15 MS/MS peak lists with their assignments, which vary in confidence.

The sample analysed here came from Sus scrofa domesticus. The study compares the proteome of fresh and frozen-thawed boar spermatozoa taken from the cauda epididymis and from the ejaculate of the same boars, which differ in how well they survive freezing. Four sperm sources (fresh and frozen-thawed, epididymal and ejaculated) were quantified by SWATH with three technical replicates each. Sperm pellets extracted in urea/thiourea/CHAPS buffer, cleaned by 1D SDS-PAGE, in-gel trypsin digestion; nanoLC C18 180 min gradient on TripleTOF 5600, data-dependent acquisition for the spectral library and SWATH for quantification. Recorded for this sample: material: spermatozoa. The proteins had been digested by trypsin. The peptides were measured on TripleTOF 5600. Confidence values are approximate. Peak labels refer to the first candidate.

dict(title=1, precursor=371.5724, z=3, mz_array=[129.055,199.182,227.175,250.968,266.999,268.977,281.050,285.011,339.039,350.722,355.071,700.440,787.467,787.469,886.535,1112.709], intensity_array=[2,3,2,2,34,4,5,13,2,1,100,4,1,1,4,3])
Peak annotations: y6 (700.440) | y6^2 (350.722) | y7 +S (787.467) | y8 +V (886.535) | b2 +LI (227.175) | a2 (199.182) | p (1112.709)
Best hit: LIVSPTNLKK (0.90)
Modified residues: none
Matched intensity: 10%

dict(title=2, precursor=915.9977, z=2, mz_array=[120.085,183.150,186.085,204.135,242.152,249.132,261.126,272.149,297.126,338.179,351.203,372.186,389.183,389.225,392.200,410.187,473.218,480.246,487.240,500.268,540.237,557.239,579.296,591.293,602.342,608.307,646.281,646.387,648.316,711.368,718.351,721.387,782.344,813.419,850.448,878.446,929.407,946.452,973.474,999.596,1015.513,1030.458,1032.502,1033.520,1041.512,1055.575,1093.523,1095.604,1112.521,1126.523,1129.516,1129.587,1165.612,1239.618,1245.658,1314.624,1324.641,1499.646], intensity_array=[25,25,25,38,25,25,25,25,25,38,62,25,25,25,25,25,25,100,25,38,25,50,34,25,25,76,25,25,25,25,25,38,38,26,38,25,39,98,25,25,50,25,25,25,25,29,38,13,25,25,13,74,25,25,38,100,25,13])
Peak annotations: no assignments
Best hit: unassigned

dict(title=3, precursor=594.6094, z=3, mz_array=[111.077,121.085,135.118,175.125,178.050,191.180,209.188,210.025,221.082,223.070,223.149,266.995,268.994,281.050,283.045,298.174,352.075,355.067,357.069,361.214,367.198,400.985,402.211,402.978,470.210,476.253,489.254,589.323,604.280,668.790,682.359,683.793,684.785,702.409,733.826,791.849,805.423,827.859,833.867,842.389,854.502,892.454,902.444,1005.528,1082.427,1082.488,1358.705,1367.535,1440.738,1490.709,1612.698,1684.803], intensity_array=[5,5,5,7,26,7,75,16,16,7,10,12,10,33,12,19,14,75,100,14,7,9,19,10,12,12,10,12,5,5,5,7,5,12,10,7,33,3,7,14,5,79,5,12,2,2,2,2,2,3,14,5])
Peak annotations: no assignments
Best hit: no peptide assigned

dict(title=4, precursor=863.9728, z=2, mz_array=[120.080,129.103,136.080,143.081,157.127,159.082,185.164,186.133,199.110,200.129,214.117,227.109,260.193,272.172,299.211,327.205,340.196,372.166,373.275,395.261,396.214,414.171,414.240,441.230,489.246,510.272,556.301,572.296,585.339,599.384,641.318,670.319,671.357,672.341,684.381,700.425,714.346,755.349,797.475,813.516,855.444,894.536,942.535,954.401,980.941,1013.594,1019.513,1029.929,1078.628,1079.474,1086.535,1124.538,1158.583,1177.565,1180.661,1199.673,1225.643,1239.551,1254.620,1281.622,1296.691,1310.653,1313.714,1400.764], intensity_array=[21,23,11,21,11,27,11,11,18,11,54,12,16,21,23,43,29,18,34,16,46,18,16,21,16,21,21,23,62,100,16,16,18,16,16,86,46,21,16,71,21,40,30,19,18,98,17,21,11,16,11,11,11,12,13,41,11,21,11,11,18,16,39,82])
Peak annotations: no assignments
Best hit: unassigned

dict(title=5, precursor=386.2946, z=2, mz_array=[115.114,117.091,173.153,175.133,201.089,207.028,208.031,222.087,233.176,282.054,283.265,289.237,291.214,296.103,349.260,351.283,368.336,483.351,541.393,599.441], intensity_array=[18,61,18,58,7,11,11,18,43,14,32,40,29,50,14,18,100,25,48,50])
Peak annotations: no assignments
Best hit: no peptide assigned

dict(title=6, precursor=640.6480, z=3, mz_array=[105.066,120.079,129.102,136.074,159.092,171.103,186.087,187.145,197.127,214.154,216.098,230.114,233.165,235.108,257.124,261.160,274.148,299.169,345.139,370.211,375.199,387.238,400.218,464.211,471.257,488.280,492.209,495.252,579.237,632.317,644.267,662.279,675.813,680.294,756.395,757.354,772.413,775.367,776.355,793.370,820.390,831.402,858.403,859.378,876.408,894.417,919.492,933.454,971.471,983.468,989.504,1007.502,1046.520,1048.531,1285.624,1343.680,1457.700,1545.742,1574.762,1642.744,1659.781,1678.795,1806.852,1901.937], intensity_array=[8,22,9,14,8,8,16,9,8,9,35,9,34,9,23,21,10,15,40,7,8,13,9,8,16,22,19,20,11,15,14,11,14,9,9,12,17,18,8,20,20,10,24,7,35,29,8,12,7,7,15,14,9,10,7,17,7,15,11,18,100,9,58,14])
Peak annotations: y7 (983.468) | y10^2 +YGF (675.813) | y13 +TQV (1678.795) | b4 (471.257) | y1-18 (129.102) | a2 (214.154) | immonium F (120.079) | immonium Y (136.074)
Best hit: QITQVYGFYDEC[+57.0215]LRK (0.70); alternatively something unlisted (0.30)

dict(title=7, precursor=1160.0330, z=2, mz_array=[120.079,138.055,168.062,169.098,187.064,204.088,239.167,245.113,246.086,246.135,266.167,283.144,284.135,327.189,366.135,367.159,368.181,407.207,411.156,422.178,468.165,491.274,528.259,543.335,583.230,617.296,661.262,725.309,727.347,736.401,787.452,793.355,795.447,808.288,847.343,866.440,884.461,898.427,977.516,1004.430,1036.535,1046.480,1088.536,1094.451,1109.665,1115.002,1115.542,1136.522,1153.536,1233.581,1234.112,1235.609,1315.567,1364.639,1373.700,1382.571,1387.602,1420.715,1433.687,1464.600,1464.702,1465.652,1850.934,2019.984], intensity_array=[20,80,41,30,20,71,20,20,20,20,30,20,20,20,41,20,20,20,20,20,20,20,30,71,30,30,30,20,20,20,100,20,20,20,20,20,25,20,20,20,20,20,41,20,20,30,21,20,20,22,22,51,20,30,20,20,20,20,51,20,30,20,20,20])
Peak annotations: no assignments
Best hit: unassigned

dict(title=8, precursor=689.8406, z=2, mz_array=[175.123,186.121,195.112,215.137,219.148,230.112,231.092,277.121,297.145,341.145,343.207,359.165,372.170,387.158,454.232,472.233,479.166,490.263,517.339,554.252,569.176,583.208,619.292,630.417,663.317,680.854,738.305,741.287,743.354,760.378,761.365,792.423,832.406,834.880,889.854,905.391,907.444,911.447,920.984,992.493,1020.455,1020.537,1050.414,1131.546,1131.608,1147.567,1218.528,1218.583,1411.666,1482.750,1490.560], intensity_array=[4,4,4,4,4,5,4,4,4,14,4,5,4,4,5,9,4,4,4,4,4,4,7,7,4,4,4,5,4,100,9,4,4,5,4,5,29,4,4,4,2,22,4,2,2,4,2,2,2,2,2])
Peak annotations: y6 (663.317) | y7 +P (760.378) | y8 +F (907.444) | y8^2 (454.232) | y9 +L (1020.537) | b4 (472.233) | y7-17 (743.354) | y10-17 (1131.546) | b3-18 (341.145) | TQ internal (230.112) | TQLF internal (490.263)
Best hit: ETQLFPSAC[+57.0215]GLR (0.85); alternatively something unlisted (0.15)
Modified residues: carbamidomethylation on C9
Matched intensity: 56%

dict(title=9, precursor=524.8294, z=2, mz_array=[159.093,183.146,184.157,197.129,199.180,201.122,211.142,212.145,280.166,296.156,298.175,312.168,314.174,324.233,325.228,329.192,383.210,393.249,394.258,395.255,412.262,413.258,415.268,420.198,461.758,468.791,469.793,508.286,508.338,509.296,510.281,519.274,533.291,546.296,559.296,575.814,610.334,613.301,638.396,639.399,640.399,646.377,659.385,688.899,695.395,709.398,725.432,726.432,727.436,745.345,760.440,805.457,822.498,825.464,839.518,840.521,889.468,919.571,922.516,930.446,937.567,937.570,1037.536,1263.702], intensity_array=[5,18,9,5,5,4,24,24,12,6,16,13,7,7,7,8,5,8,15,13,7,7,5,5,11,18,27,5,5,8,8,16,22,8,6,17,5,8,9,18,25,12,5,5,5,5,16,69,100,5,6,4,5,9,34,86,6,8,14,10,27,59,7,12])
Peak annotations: no assignments
Best hit: unassigned

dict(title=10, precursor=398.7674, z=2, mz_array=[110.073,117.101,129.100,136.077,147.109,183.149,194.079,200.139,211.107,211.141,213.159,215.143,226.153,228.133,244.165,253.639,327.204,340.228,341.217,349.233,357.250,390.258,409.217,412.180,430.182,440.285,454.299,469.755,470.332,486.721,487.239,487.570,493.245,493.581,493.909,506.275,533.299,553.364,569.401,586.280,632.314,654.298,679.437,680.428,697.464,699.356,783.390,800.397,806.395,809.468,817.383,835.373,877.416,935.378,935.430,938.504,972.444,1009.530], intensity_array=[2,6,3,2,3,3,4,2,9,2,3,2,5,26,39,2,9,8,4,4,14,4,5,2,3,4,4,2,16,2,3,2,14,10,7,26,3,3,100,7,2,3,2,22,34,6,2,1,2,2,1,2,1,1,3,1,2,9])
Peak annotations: y2 +PK (244.165) | y3 +L (357.250) | y4 +I (470.332) | y5 +V (569.401) | y6 +Q (697.464) | y6^2 (349.233) | b2 +VQ (228.133) | b3 +V (327.204) | b4 +I (440.285) | b5 +L (553.364) | y2-18 (226.153) | y6-17 (680.428) | b2-17 (211.107) | a2 (200.139) | p-17^2 (390.258) | VI internal (213.159) | QVI internal (341.217) | QVIL internal (454.299)
Best hit: VQVILPK (0.85); alternatively something unlisted (0.15)
Modified residues: none
Matched intensity: 65%

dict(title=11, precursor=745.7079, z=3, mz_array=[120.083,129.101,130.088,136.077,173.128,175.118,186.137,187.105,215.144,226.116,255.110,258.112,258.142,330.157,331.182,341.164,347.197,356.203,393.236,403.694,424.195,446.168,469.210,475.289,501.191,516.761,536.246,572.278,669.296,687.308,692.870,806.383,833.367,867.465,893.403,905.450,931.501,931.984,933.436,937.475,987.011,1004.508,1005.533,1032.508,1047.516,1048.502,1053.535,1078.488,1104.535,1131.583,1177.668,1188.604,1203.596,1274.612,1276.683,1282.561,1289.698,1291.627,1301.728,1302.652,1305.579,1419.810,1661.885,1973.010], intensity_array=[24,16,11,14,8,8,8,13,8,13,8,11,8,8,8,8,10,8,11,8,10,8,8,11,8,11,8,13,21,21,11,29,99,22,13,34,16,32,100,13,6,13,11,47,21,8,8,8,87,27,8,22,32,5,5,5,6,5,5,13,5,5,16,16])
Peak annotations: no assignments
Best hit: not identified

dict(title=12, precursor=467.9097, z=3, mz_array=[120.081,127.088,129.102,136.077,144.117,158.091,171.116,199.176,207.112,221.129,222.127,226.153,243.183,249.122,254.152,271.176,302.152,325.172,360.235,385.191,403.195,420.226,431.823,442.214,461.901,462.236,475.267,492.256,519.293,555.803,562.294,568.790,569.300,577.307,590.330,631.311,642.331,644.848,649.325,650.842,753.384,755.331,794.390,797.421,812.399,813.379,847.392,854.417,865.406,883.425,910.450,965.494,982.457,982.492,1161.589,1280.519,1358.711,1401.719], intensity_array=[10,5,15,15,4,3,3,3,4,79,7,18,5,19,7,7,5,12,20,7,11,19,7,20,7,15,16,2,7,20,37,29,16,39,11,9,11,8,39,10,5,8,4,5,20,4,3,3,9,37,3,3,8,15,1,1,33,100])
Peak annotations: no assignments
Best hit: none found

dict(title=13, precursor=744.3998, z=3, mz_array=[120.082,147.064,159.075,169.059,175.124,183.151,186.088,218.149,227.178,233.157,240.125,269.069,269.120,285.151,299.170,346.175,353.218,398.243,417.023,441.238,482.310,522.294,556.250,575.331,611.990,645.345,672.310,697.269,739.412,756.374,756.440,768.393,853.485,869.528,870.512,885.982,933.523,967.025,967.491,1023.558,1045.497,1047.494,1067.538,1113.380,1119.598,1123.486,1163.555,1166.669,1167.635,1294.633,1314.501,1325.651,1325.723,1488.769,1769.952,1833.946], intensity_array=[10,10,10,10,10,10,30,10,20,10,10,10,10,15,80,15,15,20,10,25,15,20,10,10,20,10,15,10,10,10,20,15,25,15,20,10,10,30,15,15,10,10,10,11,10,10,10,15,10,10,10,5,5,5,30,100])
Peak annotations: y2 +AK (218.149) | y11 (1294.633) | y16 (1833.946) | y17^2 +V (967.025) | y18^2 +L (1023.558) | b2 +GQ (186.088) | b3 +L (299.170) | b4 +V (398.243) | y10-18 (1163.555) | y16-64 (1769.952) | b2-17 (169.059) | PLET internal (441.238)
Best hit: GQLVPLETVLDM[+15.9949]LRDAM[+15.9949]VAK (0.60); alternatively something unlisted (0.40)

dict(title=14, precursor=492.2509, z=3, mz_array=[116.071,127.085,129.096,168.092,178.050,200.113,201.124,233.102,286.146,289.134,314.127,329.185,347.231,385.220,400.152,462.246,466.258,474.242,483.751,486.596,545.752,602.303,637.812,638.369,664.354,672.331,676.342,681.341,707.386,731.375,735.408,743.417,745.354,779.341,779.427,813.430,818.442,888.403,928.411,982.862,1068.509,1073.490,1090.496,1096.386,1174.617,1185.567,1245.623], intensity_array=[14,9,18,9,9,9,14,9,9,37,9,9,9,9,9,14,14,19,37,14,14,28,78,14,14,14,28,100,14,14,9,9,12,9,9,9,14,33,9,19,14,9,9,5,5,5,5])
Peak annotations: y6 (676.342) | y9 +YNH (1090.496) | y9^2 (545.752) | y10^2 +L (602.303) | y11^2 +A (637.812) | y12^2 +S (681.341) | b2 +LS (201.124) | y9-17 (1073.490) | y10-18 (1185.567) | y12-18^2 (672.331)
Best hit: LSALYNHHSGTFK (0.65); alternatively something unlisted (0.35)

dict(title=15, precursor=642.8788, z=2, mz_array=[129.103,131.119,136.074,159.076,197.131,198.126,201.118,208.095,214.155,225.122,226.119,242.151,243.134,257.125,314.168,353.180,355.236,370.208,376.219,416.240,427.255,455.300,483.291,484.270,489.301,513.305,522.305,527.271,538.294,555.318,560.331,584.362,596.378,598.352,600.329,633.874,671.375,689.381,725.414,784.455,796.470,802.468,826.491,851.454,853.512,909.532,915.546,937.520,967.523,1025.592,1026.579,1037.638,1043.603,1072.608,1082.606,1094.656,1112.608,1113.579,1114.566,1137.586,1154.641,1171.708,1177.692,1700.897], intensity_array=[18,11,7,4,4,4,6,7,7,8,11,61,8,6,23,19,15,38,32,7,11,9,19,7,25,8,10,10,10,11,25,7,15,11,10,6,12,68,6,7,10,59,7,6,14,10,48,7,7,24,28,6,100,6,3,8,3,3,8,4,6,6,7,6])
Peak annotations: y7 (802.468) | y8 +L (915.546) | y10 +AG (1043.603) | y10^2 (522.305) | b2 +LQ (242.151) | b4 +AG (370.208) | b5 +L (483.291) | y1-18 (129.103) | y5-18 (598.352) | y7-18 (784.455) | y10-18 (1025.592) | y10-17 (1026.579) | y10-18^2 (513.305) | y11-17 (1154.641) | b2-17 (225.122) | b4-17 (353.180) | a2 (214.155) | p-18^2 (633.874) | LE internal (243.134) | QAG internal (257.125)
Best hit: LQAGLVSLEQVK (0.55); alternatively something unlisted (0.45)